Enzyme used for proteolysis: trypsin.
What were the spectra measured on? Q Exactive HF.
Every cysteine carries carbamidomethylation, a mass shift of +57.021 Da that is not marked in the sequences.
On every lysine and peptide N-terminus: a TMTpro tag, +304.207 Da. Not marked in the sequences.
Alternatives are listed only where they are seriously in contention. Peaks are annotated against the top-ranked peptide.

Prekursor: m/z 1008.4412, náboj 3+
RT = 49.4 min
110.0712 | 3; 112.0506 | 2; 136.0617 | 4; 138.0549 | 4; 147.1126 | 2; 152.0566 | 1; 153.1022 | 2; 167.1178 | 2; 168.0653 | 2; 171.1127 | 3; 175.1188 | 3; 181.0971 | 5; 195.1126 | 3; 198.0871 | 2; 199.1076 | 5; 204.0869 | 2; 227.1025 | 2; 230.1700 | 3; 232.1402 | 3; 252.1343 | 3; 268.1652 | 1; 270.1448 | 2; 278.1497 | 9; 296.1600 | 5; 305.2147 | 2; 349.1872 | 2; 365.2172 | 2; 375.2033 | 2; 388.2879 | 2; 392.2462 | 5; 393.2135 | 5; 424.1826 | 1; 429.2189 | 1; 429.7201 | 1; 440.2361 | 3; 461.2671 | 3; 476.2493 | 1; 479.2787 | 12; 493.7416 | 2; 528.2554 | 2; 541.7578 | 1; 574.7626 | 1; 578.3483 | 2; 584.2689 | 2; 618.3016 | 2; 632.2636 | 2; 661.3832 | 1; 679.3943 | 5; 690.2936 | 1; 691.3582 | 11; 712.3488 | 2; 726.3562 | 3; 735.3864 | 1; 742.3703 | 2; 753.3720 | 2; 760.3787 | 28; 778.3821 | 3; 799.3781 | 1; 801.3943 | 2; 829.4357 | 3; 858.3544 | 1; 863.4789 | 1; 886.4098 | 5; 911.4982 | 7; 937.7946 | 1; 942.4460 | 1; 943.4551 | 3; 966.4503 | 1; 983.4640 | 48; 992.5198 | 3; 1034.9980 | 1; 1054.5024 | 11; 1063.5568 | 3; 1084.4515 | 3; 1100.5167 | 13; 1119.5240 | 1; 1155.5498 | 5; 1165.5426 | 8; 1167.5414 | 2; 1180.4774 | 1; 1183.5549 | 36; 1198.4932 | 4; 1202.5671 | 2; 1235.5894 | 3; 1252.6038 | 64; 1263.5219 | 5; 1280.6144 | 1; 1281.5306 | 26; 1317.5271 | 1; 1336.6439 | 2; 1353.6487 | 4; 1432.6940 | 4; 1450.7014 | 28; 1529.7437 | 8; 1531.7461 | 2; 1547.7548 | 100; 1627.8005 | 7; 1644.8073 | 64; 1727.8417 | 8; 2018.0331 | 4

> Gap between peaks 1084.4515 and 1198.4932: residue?
Measured gap 114.0417 versus residue mass 114.0429: a match to asparagine (N).

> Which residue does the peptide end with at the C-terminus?
R, arginine.

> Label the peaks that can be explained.
175.12 (y1 +R), 232.14 (y2 +G), 440.24 (y4 +HA), 712.35 (y7 +GSQ), 799.38 (y8 +S), 886.41 (y9 +S), 983.46 (y10 +P), 1054.50 (y11 +A), 1155.55 (y12 +T), 1252.60 (y13 +P), 1353.65 (y14 +T), 1450.70 (y15 +P), 1547.75 (y16 +P), 1644.81 (y17 +P), 392.25 (b1 +S), 479.28 (b2 +S), 691.36 (b4 +PD), 858.35 (b5 +S[Phospho]), 1084.45 (b7 +PE), 1198.49 (b8 +N), 1432.69 (y15-H2O), 1529.74 (y16-H2O), 1727.84 (y18-H3PO4), 461.27 (b2-H2O), 760.38 (b5-H3PO4), 1100.52 (b8-H3PO4), 1180.48 (b8-H2O), 1281.53 (b9-H3PO4), 167.12 (int PP-CO), 171.11 (int PT-CO), 181.10 (int PT-H2O), 195.11 (int PP), 199.11 (int PT), 227.10 (int PE), 252.13 (int PTA-H2O), 270.14 (int PTA), 278.15 (int PPT-H2O), 296.16 (int PPT), 393.21 (int PPPT), 110.07 (imm(H)), 305.21 (whole tag)

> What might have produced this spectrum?
1) SSPDS[Phospho]PENT[Phospho]PPPTPTAPSSGSQHAGR, firm

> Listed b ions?
b1, b2, b4, b5, b7 and b8.